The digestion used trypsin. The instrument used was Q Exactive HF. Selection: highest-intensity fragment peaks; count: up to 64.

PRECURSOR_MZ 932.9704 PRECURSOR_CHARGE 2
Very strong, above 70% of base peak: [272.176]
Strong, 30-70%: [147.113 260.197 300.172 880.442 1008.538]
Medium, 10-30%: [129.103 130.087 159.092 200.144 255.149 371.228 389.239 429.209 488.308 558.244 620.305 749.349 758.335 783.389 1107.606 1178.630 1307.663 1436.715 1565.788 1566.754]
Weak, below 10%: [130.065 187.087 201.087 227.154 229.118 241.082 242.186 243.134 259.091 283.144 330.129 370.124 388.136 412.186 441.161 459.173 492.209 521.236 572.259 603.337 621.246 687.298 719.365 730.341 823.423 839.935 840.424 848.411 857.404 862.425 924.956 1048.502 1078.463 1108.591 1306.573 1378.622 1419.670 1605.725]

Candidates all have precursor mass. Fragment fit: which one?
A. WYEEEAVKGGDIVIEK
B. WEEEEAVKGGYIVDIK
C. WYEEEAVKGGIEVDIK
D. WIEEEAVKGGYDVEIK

Answer: D
Counting the matched b and y ions gives 4 for A, 5 for B, 5 for C and 20 for D.

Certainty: 99%
Annotation: y1-H2O+ (129.103); y1-NH3+ (130.087); y1+ (147.113); imm(W) (159.092); internal EA (201.087); internal VE (229.118); internal EE-H2O (241.082); y2-H2O+ (242.186); internal IE (243.134); internal EE (259.091); y2+ (260.197); a2+ (272.176); b2+ (300.172); internal EEA (330.129); internal EEE-H2O (370.124); y3-H2O+ (371.228); internal EEE (388.136); y3+ (389.239); b3+ (429.209); internal EEEA (459.173); y4+ (488.308); y5+ (603.337); b5+ (687.298); b13-NH3++ (730.341); b6+ (758.335); y14++ (783.389); y7+ (823.423); y15++ (839.935); b7+ (857.404); y8-H2O+ (862.425); y8+ (880.442); y9+ (1008.538); y10+ (1107.606); y11+ (1178.630); y13+ (1436.715); y14+ (1565.788); b14+ (1605.725)